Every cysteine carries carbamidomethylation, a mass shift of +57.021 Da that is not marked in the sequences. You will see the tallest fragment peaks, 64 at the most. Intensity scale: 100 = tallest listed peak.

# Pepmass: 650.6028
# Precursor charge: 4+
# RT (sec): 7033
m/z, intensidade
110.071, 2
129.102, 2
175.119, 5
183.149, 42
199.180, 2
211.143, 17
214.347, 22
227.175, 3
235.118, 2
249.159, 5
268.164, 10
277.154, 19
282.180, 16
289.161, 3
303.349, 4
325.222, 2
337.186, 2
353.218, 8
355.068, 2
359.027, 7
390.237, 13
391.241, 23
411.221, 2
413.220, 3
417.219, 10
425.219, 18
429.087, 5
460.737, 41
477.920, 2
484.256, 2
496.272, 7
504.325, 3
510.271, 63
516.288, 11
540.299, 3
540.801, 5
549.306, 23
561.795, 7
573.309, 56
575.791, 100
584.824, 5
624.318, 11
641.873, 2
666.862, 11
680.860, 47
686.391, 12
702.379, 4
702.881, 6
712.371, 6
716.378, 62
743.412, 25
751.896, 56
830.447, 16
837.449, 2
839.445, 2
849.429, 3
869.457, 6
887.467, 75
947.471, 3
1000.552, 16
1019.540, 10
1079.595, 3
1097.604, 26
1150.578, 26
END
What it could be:
#1 RLENAGAHAVMPLAAPIGSGLGVQNR (prob. 0.99)
Modifications: none
Calculated mass: 2598.3813 Da
Mass error: +0.3 ppm
Bonds covered: 19 of 25
Source protein: Thiazole synthase (thiG, B9L7B6)
Precursor neutral mass: 2598.382 Da
Residues the ladder does not order: R1-A7
Matched peaks:
y1	175.119
y2	289.161
y3	417.219
y4	516.288
y5	573.309
y6	686.391
y7	743.412
y8	830.447
y9	887.467
y10	1000.552
y11	1097.604
y11++	549.306
y12++	584.824
b7	712.371
b8	849.429
b8++	425.219
b9++	460.737
b10	1019.540
b10++	510.271
b11	1150.578
b11++	575.791
b12++	624.318
b13++	680.860
b14++	716.378
b14+++	477.920
b15++	751.896
y9-H2O	869.457
y11-H2O	1079.595
y11-H2O++	540.299
internal PL-CO	183.149
internal PL	211.143
internal PIG	268.164
internal PLA	282.180
internal PLAA	353.218
internal MPLA	413.220
imm. H	110.071

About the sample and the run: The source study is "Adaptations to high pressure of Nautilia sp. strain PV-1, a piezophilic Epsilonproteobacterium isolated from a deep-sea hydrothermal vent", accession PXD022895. Material from Nautilia sp. PV-1 was analysed. The sample: strain: PV-1; material: cells; genome: NZ_CP026530. Digestion of the proteins employed trypsin. Instrument = Q Exactive HF.